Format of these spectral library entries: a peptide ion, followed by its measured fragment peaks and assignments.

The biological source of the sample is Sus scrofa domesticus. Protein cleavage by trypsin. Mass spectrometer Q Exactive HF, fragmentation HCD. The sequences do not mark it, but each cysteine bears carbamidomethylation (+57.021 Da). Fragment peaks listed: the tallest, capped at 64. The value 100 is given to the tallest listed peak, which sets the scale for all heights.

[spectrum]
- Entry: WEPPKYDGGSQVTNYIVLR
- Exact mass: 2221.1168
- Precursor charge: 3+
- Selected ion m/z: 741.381
Peak | mass | Intensity (%) | assignment
---: | ---: | ---: | ---:
1 | 159.0918 | 26 | immonium W
2 | 170.0601 | 13 | 
3 | 170.0966 | 8 | 
4 | 175.1191 | 23 | y1
5 | 198.0893 | 4 | 
6 | 216.1017 | 61 | 
7 | 225.1024 | 20 | 
8 | 226.1552 | 12 | int. PK
9 | 243.1127 | 8 | 
10 | 253.0973 | 9 | 
11 | 271.1069 | 15 | 
12 | 271.1752 | 5 | y2-NH3
13 | 288.1347 | 30 | a2
14 | 288.2030 | 13 | y2
15 | 299.0621 | 7 | 
16 | 299.1027 | 29 | 
17 | 316.1296 | 37 | b2
18 | 323.2082 | 13 | int. PPK
19 | 379.1607 | 6 | int. TNY
20 | 387.2716 | 27 | y3
21 | 410.2039 | 9 | 
22 | 447.2208 | 5 | 
23 | 448.2038 | 7 | 
24 | 456.7129 | 4 | 
25 | 457.2100 | 6 | 
26 | 465.7191 | 11 | 
27 | 492.7436 | 5 | 
28 | 500.3561 | 32 | y4
29 | 501.2564 | 4 | 
30 | 504.2447 | 4 | int. PKYD
31 | 601.2980 | 19 | int. PPKYD
32 | 663.4189 | 35 | y5
33 | 684.8747 | 5 | 
34 | 685.3827 | 5 | 
35 | 715.3398 | 8 | 
36 | 760.4430 | 5 | y6-NH3
37 | 777.4613 | 49 | y6
38 | 784.3552 | 5 | 
39 | 802.3775 | 13 | 
40 | 819.4000 | 8 | 
41 | 833.3785 | 5 | 
42 | 856.9509 | 6 | y15^2
43 | 857.4584 | 7 | y15^2 13C
44 | 861.4921 | 7 | 
45 | 878.5103 | 100 | y7
46 | 896.9733 | 7 | y16-NH3^2
47 | 901.4771 | 5 | 
48 | 902.4559 | 7 | 
49 | 905.4818 | 19 | y16^2
50 | 912.4197 | 7 | 
51 | 930.4315 | 32 | 
52 | 945.0046 | 5 | y17-H2O^2
53 | 945.4956 | 24 | y17-NH3^2
54 | 954.0048 | 98 | y17^2
55 | 960.5546 | 4 | y8-NH3
56 | 977.5787 | 36 | y8
57 | 1001.5156 | 6 | 
58 | 1010.5494 | 5 | 
59 | 1029.5006 | 12 | 
60 | 1105.6403 | 7 | y9
61 | 1245.5774 | 5 | 
62 | 1306.7114 | 19 | y12
63 | 1421.7386 | 9 | y13
64 | 1584.8035 | 12 | y14
Certainty: high

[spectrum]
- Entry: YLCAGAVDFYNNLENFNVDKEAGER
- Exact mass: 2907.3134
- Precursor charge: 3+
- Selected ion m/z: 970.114
Peak | mass | Intensity (%) | assignment
---: | ---: | ---: | ---:
1 | 204.0806 | 25 | int. CA-CO
2 | 232.0754 | 23 | int. CA
3 | 235.1081 | 7 | int. DF-CO
4 | 249.1601 | 100 | a2
5 | 263.1020 | 6 | int. DF
6 | 269.1247 | 7 | 
7 | 274.1212 | 7 | int. LC
8 | 277.1550 | 42 | b2
9 | 278.1138 | 7 | int. YN
10 | 289.0971 | 50 | int. CAG
11 | 332.1391 | 11 | 
12 | 343.1636 | 7 | int. GAVD
13 | 346.1768 | 27 | 
14 | 360.1340 | 36 | int. CAGA
15 | 361.1840 | 21 | y3
16 | 362.1763 | 6 | 
17 | 392.1583 | 9 | int. YNN
18 | 395.1374 | 7 | 
19 | 417.2135 | 10 | 
20 | 431.2061 | 7 | 
21 | 432.2221 | 46 | y4
22 | 437.1854 | 43 | b3
23 | 459.2028 | 9 | 
24 | 523.1971 | 6 | 
25 | 561.2639 | 33 | y5
26 | 608.2829 | 10 | a6
27 | 636.2823 | 9 | b6
28 | 689.3588 | 72 | y6
29 | 704.3292 | 7 | y12^2
30 | 767.3448 | 9 | 
31 | 804.3852 | 46 | y7
32 | 817.8928 | 9 | y14^2
33 | 866.4020 | 11 | y15-NH3^2
34 | 874.9138 | 18 | y15^2
35 | 903.4547 | 21 | y8
36 | 956.4448 | 24 | y16^2
37 | 990.5038 | 7 | 
38 | 1000.4695 | 8 | y9-NH3
39 | 1017.4968 | 43 | y9
40 | 1029.9799 | 33 | y17^2
41 | 1078.9811 | 9 | y18-NH3^2
42 | 1087.4952 | 39 | y18^2
43 | 1128.5164 | 8 | y19-NH3^2
44 | 1137.0284 | 30 | y19^2
45 | 1164.5643 | 37 | y10
46 | 1172.5482 | 11 | y20^2
47 | 1192.5490 | 13 | y21-NH3^2
48 | 1201.0626 | 35 | y21^2
49 | 1228.0758 | 9 | 
50 | 1228.5609 | 9 | 
51 | 1236.5845 | 23 | y22^2
52 | 1261.5833 | 14 | y11-NH3
53 | 1278.6094 | 56 | y11
54 | 1316.5977 | 19 | y23^2
55 | 1389.6432 | 11 | y12-H2O
56 | 1390.6353 | 19 | y12-NH3
57 | 1407.6542 | 56 | y12
58 | 1520.7357 | 25 | y13
59 | 1617.7421 | 8 | y14-NH3
60 | 1634.7830 | 19 | y14
61 | 1731.8040 | 8 | y15-NH3
62 | 1732.7976 | 10 | y15-NH3 13C
63 | 1748.8218 | 26 | y15
64 | 1911.8990 | 12 | y16
Certainty: high

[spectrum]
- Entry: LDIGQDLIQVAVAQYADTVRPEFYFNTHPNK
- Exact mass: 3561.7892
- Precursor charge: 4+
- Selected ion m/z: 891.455
Peak | mass | Intensity (%) | assignment
---: | ---: | ---: | ---:
1 | 261.1552 | 11 | y2
2 | 299.1712 | 20 | int. IGQ
3 | 301.1150 | 12 | int. GQD
4 | 340.1982 | 9 | y3-H2O
5 | 341.1832 | 10 | y3-NH3
6 | 342.2023 | 17 | b3
7 | 358.2088 | 100 | y3
8 | 414.1983 | 20 | int. DIGQ
9 | 434.7433 | 13 | 
10 | 470.2661 | 16 | 
11 | 477.2568 | 12 | y4-H2O
12 | 495.2691 | 11 | y4
13 | 498.7726 | 25 | 
14 | 527.2841 | 21 | b5
15 | 548.3060 | 29 | 
16 | 583.8227 | 17 | 
17 | 624.3015 | 10 | b6-H2O
18 | 630.2986 | 9 | 
19 | 640.3726 | 14 | 
20 | 642.3084 | 23 | b6
21 | 695.3378 | 11 | 
22 | 710.3666 | 13 | y6
23 | 727.4043 | 9 | 
24 | 737.0223 | 13 | 
25 | 737.3691 | 24 | b7-H2O
26 | 754.4113 | 10 | 
27 | 755.3947 | 65 | b7
28 | 808.4200 | 10 | 
29 | 850.4664 | 11 | b8-H2O
30 | 867.4625 | 11 | 
31 | 868.4782 | 43 | b8
32 | 875.4383 | 25 | y14^2
33 | 893.4523 | 9 | 
34 | 932.9494 | 23 | y15^2
35 | 968.4681 | 51 | y16^2
36 | 968.9695 | 76 | y16^2 13C
37 | 978.5231 | 9 | b9-H2O
38 | 996.5345 | 70 | b9
39 | 1041.4935 | 10 | y17-NH3^2
40 | 1050.0079 | 68 | y17^2
41 | 1052.0223 | 9 | 
42 | 1095.6028 | 19 | b10
43 | 1105.5244 | 30 | y18-NH3^2
44 | 1106.0214 | 47 | y18-NH3^2 13C
45 | 1114.0303 | 37 | y18^2
46 | 1132.5303 | 14 | 
47 | 1141.0481 | 18 | y19-NH3^2
48 | 1149.5508 | 71 | y19^2
49 | 1166.6288 | 25 | b11
50 | 1190.5729 | 12 | y20-NH3^2
51 | 1199.0897 | 32 | y20^2
52 | 1226.6050 | 9 | 
53 | 1234.6138 | 37 | y21^2
54 | 1284.1415 | 13 | y22^2
55 | 1340.1506 | 11 | 
56 | 1348.1816 | 10 | y23^2
57 | 1348.6731 | 20 | y23^2 13C
58 | 1393.6484 | 17 | y11
59 | 1446.8125 | 9 | b14-H2O
60 | 1578.7340 | 9 | 
61 | 1579.7325 | 13 | 
62 | 1741.7715 | 9 | 
63 | 1742.7965 | 12 | 
64 | 1940.9047 | 13 | 
Certainty: high

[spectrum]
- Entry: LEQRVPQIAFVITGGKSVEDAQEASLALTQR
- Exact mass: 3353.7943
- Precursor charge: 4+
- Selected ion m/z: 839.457
Peak | mass | Intensity (%) | assignment
---: | ---: | ---: | ---:
1 | 258.1093 | 9 | int. EQ
2 | 303.1781 | 10 | y2
3 | 387.1996 | 7 | y3-NH3
4 | 404.2253 | 37 | y3
5 | 426.2425 | 14 | b7^2
6 | 461.7589 | 11 | 
7 | 468.7792 | 9 | 
8 | 482.7828 | 13 | b8^2
9 | 517.3099 | 57 | y4
10 | 518.3038 | 63 | b9^2
11 | 527.2949 | 9 | b4
12 | 535.2940 | 7 | 
13 | 577.8386 | 10 | 
14 | 588.3471 | 100 | y5
15 | 591.8356 | 53 | b10^2
16 | 626.3632 | 24 | b5
17 | 641.3706 | 38 | b11^2
18 | 673.3170 | 7 | 
19 | 697.9116 | 8 | b12^2
20 | 701.4308 | 39 | y6
21 | 744.3460 | 8 | 
22 | 748.4377 | 12 | b13^2
23 | 774.3586 | 9 | 
24 | 788.4631 | 92 | y7
25 | 833.1078 | 10 | 
26 | 845.3961 | 11 | 
27 | 851.4761 | 25 | b7
28 | 859.5008 | 77 | y8
29 | 872.4012 | 9 | 
30 | 887.4457 | 8 | 
31 | 895.4026 | 8 | 
32 | 922.5045 | 10 | 
33 | 936.5712 | 8 | 
34 | 958.4828 | 10 | 
35 | 963.0530 | 7 | 
36 | 964.5635 | 18 | b8
37 | 973.4587 | 28 | 
38 | 975.4911 | 7 | 
39 | 981.5027 | 8 | 
40 | 988.5430 | 48 | y9
41 | 1001.4514 | 9 | 
42 | 1027.0751 | 7 | b19^2
43 | 1035.5972 | 34 | b9
44 | 1037.5769 | 11 | 
45 | 1038.0420 | 8 | 
46 | 1084.5942 | 23 | b20^2
47 | 1086.5454 | 13 | 
48 | 1102.5054 | 10 | 
49 | 1115.0253 | 12 | 
50 | 1116.6042 | 10 | y10
51 | 1120.1094 | 12 | b21^2
52 | 1154.6720 | 8 | a10
53 | 1182.6650 | 33 | b10
54 | 1184.1263 | 8 | 
55 | 1184.6531 | 20 | 
56 | 1185.6302 | 7 | 
57 | 1187.6345 | 10 | y11
58 | 1215.5874 | 8 | 
59 | 1253.7373 | 10 | a11
60 | 1281.7330 | 31 | b11
61 | 1318.6915 | 9 | b25-H2O^2
62 | 1394.8223 | 20 | b12
63 | 1431.7037 | 8 | y13
64 | 1495.8652 | 9 | b13
Certainty: high

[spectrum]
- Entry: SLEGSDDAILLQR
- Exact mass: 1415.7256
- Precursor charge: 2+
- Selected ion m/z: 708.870
Peak | mass | Intensity (%) | assignment
---: | ---: | ---: | ---:
1 | 101.0713 | 1 | immonium Q
2 | 102.0554 | 5 | immonium E
3 | 120.0812 | 1 | 
4 | 120.8438 | 2 | 
5 | 128.1074 | 2 | 
6 | 129.1025 | 3 | 
7 | 136.0759 | 3 | 
8 | 143.1181 | 2 | 
9 | 158.0923 | 1 | y1-NH3
10 | 169.0610 | 2 | int. EG-H2O
11 | 173.1285 | 100 | a2
12 | 175.1190 | 14 | y1
13 | 183.1129 | 1 | b2-H2O
14 | 187.0716 | 3 | int. EG
15 | 187.1442 | 5 | 
16 | 201.1234 | 40 | b2
17 | 215.1389 | 4 | int. LE-CO
18 | 216.0976 | 1 | 
19 | 242.1496 | 1 | int. LQ
20 | 243.1336 | 4 | int. LE
21 | 256.0922 | 3 | int. EGS-H2O
22 | 274.1032 | 2 | int. EGS
23 | 286.1511 | 3 | y2-NH3
24 | 300.0837 | 1 | int. SDD-H2O
25 | 300.1558 | 1 | int. LEG
26 | 302.0985 | 1 | int. DDA
27 | 303.1777 | 12 | y2
28 | 312.1567 | 2 | b3-H2O
29 | 318.0938 | 2 | int. SDD
30 | 330.1660 | 4 | b3
31 | 343.1237 | 1 | 
32 | 353.1075 | 2 | 
33 | 369.1761 | 1 | b4-H2O
34 | 371.1194 | 3 | 
35 | 387.1863 | 1 | b4
36 | 389.1293 | 3 | int. EGSD
37 | 399.2345 | 2 | y3-NH3
38 | 415.1841 | 1 | int. DDAI
39 | 416.2617 | 16 | y3
40 | 446.1517 | 1 | 
41 | 468.1369 | 5 | 
42 | 486.1473 | 8 | 
43 | 502.2155 | 1 | 
44 | 504.1547 | 1 | 
45 | 512.3193 | 2 | y4-NH3
46 | 529.3459 | 33 | y4
47 | 539.1740 | 3 | 
48 | 557.1841 | 6 | 
49 | 600.3414 | 1 | 
50 | 642.4303 | 17 | y5
51 | 670.2649 | 2 | 
52 | 713.4664 | 20 | y6
53 | 757.2983 | 1 | b8-H2O
54 | 828.4943 | 13 | y7
55 | 860.4758 | 1 | 
56 | 943.5221 | 13 | y8
57 | 959.5422 | 1 | 
58 | 1030.5536 | 10 | y9
59 | 1069.5659 | 2 | y10-H2O
60 | 1087.5736 | 34 | y10
61 | 1089.5692 | 3 | 
62 | 1198.6051 | 6 | y11-H2O
63 | 1202.6219 | 1 | 
64 | 1216.6165 | 19 | y11
Certainty: high

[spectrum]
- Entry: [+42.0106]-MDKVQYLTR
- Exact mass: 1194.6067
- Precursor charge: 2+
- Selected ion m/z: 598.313
Peak | mass | Intensity (%) | assignment
---: | ---: | ---: | ---:
1 | 84.0450 | 14 | immonium Q-NH3
2 | 84.0815 | 24 | immonium K-NH3
3 | 86.0971 | 100 | immonium L/I
4 | 88.0400 | 9 | immonium D
5 | 101.0714 | 8 | immonium Q
6 | 102.0556 | 13 | 
7 | 104.0532 | 7 | immonium M
8 | 110.0719 | 12 | 
9 | 117.0665 | 11 | 
10 | 120.0811 | 56 | 
11 | 127.0508 | 6 | 
12 | 129.1026 | 60 | 
13 | 130.0653 | 5 | 
14 | 136.0761 | 23 | immonium Y
15 | 143.1180 | 8 | 
16 | 144.0767 | 9 | 
17 | 146.0639 | 9 | a1
18 | 147.1128 | 9 | 
19 | 157.1336 | 23 | 
20 | 158.0927 | 7 | y1-NH3
21 | 159.0925 | 7 | 
22 | 173.1289 | 6 | 
23 | 174.0584 | 9 | b1
24 | 175.1191 | 28 | y1
25 | 183.1493 | 10 | 
26 | 185.1291 | 11 | 
27 | 185.1650 | 13 | 
28 | 201.1233 | 12 | 
29 | 213.0878 | 6 | 
30 | 215.1394 | 9 | 
31 | 217.0974 | 6 | 
32 | 226.1187 | 17 | 
33 | 229.1192 | 7 | 
34 | 230.1500 | 10 | 
35 | 234.1240 | 27 | 
36 | 244.1295 | 15 | 
37 | 246.1568 | 23 | 
38 | 257.1610 | 8 | 
39 | 262.1184 | 11 | 
40 | 264.1346 | 14 | 
41 | 292.1289 | 9 | 
42 | 349.1512 | 6 | 
43 | 391.1618 | 7 | 
44 | 428.7475 | 8 | 
45 | 454.2720 | 7 | y7^2
46 | 477.2744 | 27 | 
47 | 487.2628 | 26 | 
48 | 498.2385 | 6 | b4-H2O
49 | 510.2558 | 6 | 
50 | 511.7844 | 6 | y8^2
51 | 552.3152 | 11 | y4
52 | 579.2882 | 14 | 
53 | 632.3337 | 7 | 
54 | 678.3584 | 13 | 
55 | 680.3740 | 29 | y5
56 | 699.3457 | 8 | 
57 | 703.3406 | 6 | 
58 | 779.4415 | 26 | y6
59 | 807.3997 | 15 | 
60 | 856.5056 | 8 | 
61 | 903.4274 | 7 | b7-NH3
62 | 936.4449 | 20 | 
63 | 939.5345 | 8 | 
64 | 1022.5482 | 7 | 
Certainty: high